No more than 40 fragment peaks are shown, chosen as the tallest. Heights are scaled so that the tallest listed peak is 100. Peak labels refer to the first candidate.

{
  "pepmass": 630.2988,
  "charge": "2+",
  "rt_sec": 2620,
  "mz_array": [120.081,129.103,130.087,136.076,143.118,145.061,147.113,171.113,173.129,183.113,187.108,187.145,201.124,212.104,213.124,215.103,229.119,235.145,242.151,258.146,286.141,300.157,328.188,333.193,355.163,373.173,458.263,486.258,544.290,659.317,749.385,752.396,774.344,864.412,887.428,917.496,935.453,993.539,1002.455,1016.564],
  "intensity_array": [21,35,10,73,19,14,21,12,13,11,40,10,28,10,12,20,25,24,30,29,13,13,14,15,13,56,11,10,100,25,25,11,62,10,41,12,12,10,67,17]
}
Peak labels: 129.103 -> y1-18; 130.087 -> y1-17; 143.118 -> GL-28 internal; 145.061 -> b2; 147.113 -> y1; 171.113 -> GL internal; 201.124 -> LD-28 internal; 212.104 -> PN internal; 229.119 -> LD internal; 258.146 -> b3; 286.141 -> GLD internal; 333.193 -> y2; 355.163 -> b4-18; 373.173 -> b4; 458.263 -> a5; 486.258 -> b5; 544.290 -> y4; 659.317 -> y5; 774.344 -> y6; 887.428 -> y7; 1002.455 -> y8
Sequences that fit:
1) SGLDLDDPNWK - confident
Modifications: none
Precursor mass error: +0.1 ppm
Cleavages seen: 8 of 10
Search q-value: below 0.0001
Residues the ladder does not order: S1-G2, P8-N9

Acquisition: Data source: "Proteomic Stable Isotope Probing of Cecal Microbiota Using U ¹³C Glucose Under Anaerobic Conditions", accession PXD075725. Sample conditions: organism: mouse cecal microbiota; treatment: 100% U-13C glucose labelling; medium: deoxygenated M9 medium with 0.3 g/L sodium thioglycolate; setting: anaerobic incubation. Peptides were produced with trypsin as the protease. How were the spectra acquired? On Orbitrap Fusion Lumos, using HCD.